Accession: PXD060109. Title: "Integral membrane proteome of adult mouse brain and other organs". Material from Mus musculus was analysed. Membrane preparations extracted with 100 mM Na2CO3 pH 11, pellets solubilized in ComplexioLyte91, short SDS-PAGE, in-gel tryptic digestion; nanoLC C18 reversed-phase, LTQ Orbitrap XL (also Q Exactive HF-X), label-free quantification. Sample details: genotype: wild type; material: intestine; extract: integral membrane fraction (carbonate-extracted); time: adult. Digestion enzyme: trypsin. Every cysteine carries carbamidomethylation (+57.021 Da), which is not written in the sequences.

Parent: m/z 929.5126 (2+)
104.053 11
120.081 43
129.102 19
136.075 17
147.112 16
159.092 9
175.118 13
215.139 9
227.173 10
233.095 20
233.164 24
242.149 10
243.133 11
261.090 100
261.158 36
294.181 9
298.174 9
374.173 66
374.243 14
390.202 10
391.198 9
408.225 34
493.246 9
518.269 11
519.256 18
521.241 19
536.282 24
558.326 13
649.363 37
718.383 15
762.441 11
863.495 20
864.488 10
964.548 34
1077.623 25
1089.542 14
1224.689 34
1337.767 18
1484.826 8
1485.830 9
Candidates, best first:
1) MELFLFLTTILQNFK | 99%
Precursor mass error: -0.2 ppm; Matched intensity: 88%; Observed mass: 1857.011 Da; Order not shown by the fragments: M1-E2
Peak annotations: 147.11 y1+, 294.18 y2+, 408.23 y3+, 536.28 y4+, 649.36 y5+, 762.44 y6+, 863.50 y7+, 964.55 y8+, 1077.62 y9+, 1224.69 y10+, 1337.77 y11+, 1484.83 y12+, 261.09 b2+, 374.17 b3+, 521.24 b4+, 129.10 y1-H2O+, 391.20 y3-NH3+, 518.27 y4-H2O+, 519.26 y4-NH3+, 233.10 a2+, 493.25 a4+, 215.14 internal-LT, 227.17 internal-IL, 233.16 internal-LF-CO, 242.15 internal-LQ, 243.13 internal-EL, 261.16 internal-LF, 374.24 internal-LFL, 390.20 internal-ELF, 104.05 M immonium, 120.08 F immonium, 1485.83 y12+ iso1